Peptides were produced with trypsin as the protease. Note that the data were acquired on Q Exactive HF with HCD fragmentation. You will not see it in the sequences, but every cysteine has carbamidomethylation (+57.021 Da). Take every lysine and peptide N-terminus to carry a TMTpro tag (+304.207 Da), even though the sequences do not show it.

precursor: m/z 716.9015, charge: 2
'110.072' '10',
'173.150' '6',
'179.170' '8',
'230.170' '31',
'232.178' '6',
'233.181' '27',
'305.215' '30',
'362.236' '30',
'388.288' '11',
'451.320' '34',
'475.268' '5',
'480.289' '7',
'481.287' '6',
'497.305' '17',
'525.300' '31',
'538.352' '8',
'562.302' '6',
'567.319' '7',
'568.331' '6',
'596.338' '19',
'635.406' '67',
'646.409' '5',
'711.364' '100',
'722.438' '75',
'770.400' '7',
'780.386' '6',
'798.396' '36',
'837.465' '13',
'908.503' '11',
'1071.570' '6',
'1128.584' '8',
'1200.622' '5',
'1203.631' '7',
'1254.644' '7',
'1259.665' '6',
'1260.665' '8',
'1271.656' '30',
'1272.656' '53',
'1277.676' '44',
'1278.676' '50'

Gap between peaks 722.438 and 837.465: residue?
Gap 115.027: aspartate (D), residue mass 115.027.

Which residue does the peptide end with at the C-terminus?
Lysine (K).

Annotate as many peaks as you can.
y1 = 451.320; y2 = 538.352; y3 = 635.406; y4 = 722.438; y5 = 837.465; y6 = 908.503; y7 = 1071.570; b1 = 362.236; b2 = 525.300; b3 = 596.338; b4 = 711.364; b5 = 798.396; b5-H2O = 780.386; a2 = 497.305; a5 = 770.400; tag ion = 305.215

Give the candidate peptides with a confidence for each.
GYADSPSK
Estimated confidence: 99%